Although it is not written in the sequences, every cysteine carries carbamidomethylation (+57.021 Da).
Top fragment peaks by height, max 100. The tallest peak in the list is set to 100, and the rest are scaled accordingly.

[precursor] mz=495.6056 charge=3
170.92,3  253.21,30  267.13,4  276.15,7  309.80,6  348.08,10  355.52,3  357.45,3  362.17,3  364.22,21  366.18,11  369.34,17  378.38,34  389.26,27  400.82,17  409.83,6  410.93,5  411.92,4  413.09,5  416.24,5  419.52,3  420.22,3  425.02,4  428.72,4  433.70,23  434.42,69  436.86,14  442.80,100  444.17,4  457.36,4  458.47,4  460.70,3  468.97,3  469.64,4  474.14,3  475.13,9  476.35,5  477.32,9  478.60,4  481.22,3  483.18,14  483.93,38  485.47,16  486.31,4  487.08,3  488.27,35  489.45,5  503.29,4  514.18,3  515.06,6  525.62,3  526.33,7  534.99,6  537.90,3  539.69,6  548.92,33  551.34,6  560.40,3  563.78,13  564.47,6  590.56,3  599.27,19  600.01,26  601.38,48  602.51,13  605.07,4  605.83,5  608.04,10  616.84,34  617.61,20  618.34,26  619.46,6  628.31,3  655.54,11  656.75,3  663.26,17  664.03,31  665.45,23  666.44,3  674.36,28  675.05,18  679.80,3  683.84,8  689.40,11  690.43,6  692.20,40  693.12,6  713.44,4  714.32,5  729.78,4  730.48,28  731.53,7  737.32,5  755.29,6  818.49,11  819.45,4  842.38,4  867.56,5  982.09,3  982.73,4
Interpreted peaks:
276.15 → y2 +TR
389.26 → y3 +L
488.27 → y4 +V
601.38 → y5 +L
730.48 → y6 +E
867.56 → y7 +H
434.42 → y7++
616.84 → y10++ +LHD
674.36 → y11++ +D
253.21 → b2 +HD
366.18 → b3 +L
503.29 → b4 +H
618.34 → b5 +D
755.29 → b6 +H
378.38 → b6++
442.80 → b7++ +E
548.92 → b9++ +LV
608.04 → y10-H2O++
665.45 → y11-H2O++
348.08 → b3-H2O
369.34 → b6-H2O++
433.70 → b7-H2O++
489.45 → y4 iso1
602.51 → y5 iso1
619.46 → b5 iso1
731.53 → y6 iso1
Best candidate: HDLHDHELVLTR (confidence 0.99)
Formula: C64H101N21O20 | Calculated monoisotopic mass: 1483.7532 Da | Error: +28.1 ppm | Backbone bonds with an ion: 10 of 11 | Source protein: Probable nucleoredoxin 1-2 (Os03g0405900, Q7Y0F2) | Organism: Oryza sativa | Measured neutral mass: 1483.795 Da

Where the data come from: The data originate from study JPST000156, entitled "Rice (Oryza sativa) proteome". Taxonomy: Oryza sativa. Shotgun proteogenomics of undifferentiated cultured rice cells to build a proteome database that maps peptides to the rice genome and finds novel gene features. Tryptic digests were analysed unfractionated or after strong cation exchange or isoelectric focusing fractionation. Conditions of this sample: material: undifferentiated cultured cells; extract: tryptic digest; fraction: SCX fraction 5. The proteins underwent trypsin digestion. Recorded on LTQ Orbitrap. Low-resolution MS/MS; allow 0.5 m/z on fragment masses.